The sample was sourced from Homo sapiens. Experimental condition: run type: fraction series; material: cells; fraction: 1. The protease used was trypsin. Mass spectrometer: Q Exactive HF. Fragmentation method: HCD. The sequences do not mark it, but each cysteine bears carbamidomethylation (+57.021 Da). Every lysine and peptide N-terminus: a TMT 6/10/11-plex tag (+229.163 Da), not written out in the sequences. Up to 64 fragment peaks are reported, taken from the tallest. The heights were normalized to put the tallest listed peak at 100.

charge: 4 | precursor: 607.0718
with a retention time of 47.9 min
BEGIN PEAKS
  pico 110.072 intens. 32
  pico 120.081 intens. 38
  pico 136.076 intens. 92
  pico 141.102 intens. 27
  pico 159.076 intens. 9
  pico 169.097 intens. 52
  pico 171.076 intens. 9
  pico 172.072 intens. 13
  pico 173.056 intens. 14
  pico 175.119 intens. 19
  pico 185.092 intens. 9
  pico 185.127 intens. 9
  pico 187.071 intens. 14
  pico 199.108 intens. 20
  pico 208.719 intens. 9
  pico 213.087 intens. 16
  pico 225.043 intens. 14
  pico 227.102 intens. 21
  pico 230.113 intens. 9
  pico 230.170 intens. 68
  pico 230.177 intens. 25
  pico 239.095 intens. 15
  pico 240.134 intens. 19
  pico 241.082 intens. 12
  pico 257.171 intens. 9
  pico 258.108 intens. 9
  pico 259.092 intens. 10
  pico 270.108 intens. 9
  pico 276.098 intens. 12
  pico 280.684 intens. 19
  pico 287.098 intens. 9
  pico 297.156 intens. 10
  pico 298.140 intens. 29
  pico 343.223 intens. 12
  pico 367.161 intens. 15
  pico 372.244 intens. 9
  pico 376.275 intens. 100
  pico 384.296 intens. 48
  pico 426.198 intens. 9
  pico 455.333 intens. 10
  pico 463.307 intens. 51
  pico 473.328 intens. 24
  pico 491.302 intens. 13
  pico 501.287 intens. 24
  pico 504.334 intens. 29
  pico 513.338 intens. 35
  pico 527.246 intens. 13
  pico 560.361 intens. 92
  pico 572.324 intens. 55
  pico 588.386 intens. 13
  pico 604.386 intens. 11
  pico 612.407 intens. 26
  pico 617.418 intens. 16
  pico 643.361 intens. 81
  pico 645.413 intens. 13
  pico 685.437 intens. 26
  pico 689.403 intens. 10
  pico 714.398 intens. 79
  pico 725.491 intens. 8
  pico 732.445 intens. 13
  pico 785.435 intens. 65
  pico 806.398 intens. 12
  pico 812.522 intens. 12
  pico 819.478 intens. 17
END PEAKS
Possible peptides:
#1 AAEAAAAPAESAAPAAGEEPSK (fairly confident, 90%)
Modified residues: only the fixed ones | Precursor error: +1.8 ppm | Matched intensity: 46% | Backbone bonds with an ion: 10 of 21 | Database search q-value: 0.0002 | Source protein: Brain acid soluble protein 1 (BASP1, P80723) | Taxon: Homo sapiens | Order not shown by the fragments: A1-A2, P8-E18
Fragment annotation: 376.275 y1, 463.307 y2, 560.361 y3, 280.684 y3 2+, 689.403 y4, 372.244 b2, 501.287 b3, 572.324 b4, 643.361 b5, 714.398 b6, 785.435 b7, 230.113 SAA internal, 240.134 AAP internal, 258.108 AGE internal, 297.156 PAAG internal, 298.140 PAE internal, 426.198 PAAGE internal, 527.246 PAESAA internal, 230.170 whole tag